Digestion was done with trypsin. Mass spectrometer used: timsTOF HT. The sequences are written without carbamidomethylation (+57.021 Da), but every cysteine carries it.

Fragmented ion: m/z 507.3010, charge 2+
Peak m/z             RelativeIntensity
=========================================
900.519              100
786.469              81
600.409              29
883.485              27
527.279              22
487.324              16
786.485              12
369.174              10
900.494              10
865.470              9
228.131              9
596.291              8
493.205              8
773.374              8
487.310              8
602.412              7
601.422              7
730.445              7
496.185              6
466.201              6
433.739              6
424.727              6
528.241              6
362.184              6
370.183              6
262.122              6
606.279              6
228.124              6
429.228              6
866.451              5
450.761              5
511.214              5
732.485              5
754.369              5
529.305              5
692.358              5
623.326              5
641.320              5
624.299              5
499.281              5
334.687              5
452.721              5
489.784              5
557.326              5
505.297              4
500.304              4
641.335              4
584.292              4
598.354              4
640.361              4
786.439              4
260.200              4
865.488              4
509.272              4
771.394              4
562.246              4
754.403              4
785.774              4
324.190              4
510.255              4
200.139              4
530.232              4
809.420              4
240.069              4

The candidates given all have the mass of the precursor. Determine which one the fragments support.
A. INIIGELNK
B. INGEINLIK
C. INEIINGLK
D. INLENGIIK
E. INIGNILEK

B, which is INGEINLIK. b and y ions matched in the spectrum: 5 for A, 10 for B, 6 for C, 7 for D and 4 for E.

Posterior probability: 99%
Peak annotations:
900.519 y8
786.469 y7
600.409 y5
883.485 y8-NH3
527.279 b5
487.324 y4
228.131 b2
450.761 y8++
623.326 b6-H2O
641.320 b6
624.299 b6-NH3
260.200 y2
509.272 b5-H2O
754.403 b7
510.255 b5-NH3
200.139 a2